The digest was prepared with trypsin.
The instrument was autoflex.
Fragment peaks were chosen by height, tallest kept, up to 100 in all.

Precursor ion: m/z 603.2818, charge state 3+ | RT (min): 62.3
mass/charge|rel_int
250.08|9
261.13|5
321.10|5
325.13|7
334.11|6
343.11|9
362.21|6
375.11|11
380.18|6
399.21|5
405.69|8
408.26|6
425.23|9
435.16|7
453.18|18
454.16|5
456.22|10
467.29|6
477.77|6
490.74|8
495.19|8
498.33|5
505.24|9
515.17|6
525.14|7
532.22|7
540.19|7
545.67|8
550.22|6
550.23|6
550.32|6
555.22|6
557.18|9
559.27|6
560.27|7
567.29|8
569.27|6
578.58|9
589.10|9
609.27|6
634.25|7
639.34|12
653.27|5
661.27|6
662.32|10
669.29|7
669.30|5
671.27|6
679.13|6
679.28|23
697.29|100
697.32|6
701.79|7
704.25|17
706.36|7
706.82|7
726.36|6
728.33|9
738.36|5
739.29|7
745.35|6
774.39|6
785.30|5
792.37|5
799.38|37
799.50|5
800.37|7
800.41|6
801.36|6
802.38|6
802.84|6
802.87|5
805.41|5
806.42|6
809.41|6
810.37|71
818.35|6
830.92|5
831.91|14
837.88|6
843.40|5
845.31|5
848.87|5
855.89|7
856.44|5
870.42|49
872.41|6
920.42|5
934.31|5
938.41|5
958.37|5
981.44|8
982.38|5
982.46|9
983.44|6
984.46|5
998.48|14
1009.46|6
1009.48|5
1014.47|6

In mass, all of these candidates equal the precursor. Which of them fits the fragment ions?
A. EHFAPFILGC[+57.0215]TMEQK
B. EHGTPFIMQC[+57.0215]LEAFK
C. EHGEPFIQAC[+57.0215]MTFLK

C, that is, EHGEPFIQAC[+57.0215]MTFLK. The b and y ion matches total 1 for A, 1 for B and 11 for C.

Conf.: 99%
Peak labels:
362.21  TFL internal
405.69  b_7++
435.16  b_4-H2O
453.18  b_4
490.74  y_8-H2O++
505.24  b_9++
532.22  b_5-H2O
540.19  C[+57.0215]MTF internal
550.23  b_5
560.27  y_14+++
639.34  y_5
669.30  a_6
679.28  b_6-H2O
697.29  b_6
792.37  b_7-H2O
799.38  y_6
810.37  b_7
830.92  y_14-H2O++
870.42  y_7
920.42  b_8-H2O
981.44  y_8-NH3
998.48  y_8
1009.48  b_9